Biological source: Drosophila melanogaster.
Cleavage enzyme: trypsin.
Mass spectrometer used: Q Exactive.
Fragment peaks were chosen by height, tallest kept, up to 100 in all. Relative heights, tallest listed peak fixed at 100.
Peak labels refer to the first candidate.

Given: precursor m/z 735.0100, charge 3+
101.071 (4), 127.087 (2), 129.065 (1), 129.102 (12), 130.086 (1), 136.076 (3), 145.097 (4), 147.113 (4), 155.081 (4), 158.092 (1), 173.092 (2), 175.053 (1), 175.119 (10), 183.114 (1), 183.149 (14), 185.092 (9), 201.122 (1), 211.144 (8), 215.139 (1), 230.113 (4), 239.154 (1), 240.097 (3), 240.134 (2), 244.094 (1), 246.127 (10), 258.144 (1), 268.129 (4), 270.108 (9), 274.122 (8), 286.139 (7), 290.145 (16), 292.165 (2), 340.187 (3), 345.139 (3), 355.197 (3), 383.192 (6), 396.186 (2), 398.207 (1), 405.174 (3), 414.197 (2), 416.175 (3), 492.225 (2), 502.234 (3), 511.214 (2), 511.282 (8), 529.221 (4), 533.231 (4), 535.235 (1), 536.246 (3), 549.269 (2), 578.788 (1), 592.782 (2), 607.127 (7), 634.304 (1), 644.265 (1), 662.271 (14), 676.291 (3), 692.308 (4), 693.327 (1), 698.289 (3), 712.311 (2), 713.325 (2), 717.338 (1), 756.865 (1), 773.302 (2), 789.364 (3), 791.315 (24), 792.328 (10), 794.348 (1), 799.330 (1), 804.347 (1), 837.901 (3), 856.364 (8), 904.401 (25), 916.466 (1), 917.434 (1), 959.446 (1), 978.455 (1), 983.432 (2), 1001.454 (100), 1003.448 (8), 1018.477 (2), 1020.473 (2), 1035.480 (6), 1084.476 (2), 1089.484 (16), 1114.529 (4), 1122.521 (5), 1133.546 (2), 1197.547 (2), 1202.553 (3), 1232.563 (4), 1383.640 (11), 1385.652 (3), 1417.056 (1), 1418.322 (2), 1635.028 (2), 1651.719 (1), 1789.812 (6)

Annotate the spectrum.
{"101.071": "Q immonium", "127.087": "int(PG-CO)", "136.076": "Y immonium", "145.097": "int(AT-CO)", "155.081": "int(PG)", "158.092": "y1-NH3", "173.092": "int(AT)", "175.119": "y1", "183.149": "int(IP-CO)", "185.092": "b2", "211.144": "int(IP)", "230.113": "int(TQ)", "244.094": "int(QD)", "258.144": "a3", "268.129": "b3-H2O", "270.108": "int(PGD)", "286.139": "b3", "290.145": "y2", "292.165": "int(YK)", "340.187": "int(PLE)", "345.139": "int(TQD)", "383.192": "int(PGDI)", "396.186": "b4-H2O", "405.174": "y3", "414.197": "b4", "416.175": "int(ATQD)", "492.225": "y8-H2O++", "511.214": "b5-H2O", "529.221": "b5", "533.231": "y4", "536.246": "b10-H2O++", "592.782": "b11-H2O++", "644.265": "y5-H2O", "662.271": "y5", "712.311": "int(PLEEQD)", "773.302": "y6-H2O", "791.315": "y6", "837.901": "y14++", "904.401": "y7", "917.434": "b8", "959.446": "y16++", "983.432": "y8-H2O", "1001.454": "y8", "1089.484": "b10", "1114.529": "y9", "1202.553": "b11", "1383.640": "y12", "1789.812": "y15"}

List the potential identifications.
{"[Acetyl]-AATQDYKPGDIPLEEQDDR": "99%"}

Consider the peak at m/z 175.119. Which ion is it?
m/z 175.119, ion y1, the last residue (R), charge 1+.

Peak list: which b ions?
b2, b3, b4, b5, b8, b10 and b11.

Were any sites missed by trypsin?
None present.

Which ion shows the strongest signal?
mz=1001.454; ion=y8; description=the last 8 residues (PLEEQDDR), charge 1+